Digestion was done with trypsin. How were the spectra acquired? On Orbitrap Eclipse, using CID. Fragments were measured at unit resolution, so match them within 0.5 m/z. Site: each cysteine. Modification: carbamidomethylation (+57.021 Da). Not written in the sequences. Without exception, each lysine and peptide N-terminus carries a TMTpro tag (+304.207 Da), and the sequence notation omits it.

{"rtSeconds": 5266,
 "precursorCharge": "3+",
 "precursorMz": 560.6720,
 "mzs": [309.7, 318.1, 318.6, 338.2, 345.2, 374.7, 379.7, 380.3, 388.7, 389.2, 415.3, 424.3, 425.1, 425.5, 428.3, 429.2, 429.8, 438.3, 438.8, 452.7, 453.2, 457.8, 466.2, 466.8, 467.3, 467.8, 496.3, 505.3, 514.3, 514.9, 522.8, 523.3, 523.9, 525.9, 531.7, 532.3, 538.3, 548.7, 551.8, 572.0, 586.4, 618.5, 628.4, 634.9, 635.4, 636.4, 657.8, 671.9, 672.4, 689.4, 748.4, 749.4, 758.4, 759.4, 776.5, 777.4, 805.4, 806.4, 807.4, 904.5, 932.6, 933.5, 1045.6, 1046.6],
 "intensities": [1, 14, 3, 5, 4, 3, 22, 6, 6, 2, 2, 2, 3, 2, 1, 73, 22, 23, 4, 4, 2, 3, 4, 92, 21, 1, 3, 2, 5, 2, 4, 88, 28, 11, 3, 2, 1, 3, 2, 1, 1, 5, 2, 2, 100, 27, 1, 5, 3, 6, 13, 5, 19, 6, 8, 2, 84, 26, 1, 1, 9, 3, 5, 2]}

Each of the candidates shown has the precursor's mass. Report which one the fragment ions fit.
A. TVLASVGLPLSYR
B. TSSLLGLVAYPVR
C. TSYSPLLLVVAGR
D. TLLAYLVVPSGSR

Candidate A: TVLASVGLPLSYR.

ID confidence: 0.99
Identified fragments:
* 338.2 = y2
* 425.1 = y3
* 635.4 = y5
* 318.1 = y5^2+
* 748.4 = y6
* 374.7 = y6^2+
* 805.4 = y7
* 904.5 = y8
* 452.7 = y8^2+
* 496.3 = y9^2+
* 531.7 = y10^2+
* 618.5 = b3
* 689.4 = b4
* 776.5 = b5
* 438.3 = b6^2+
* 932.6 = b7
* 466.8 = b7^2+
* 1045.6 = b8
* 523.3 = b8^2+
* 628.4 = b10^2+
* 671.9 = b11^2+
* 758.4 = b5-18
* 429.2 = b6-18^2+
* 457.8 = b7-18^2+
* 514.3 = b8-18^2+
* 636.4 = y5 isotope
* 749.4 = y6 isotope
* 759.4 = b5-18 isotope
* 777.4 = b5 isotope
* 806.4 = y7 isotope
* 933.5 = b7 isotope
* 1046.6 = b8 isotope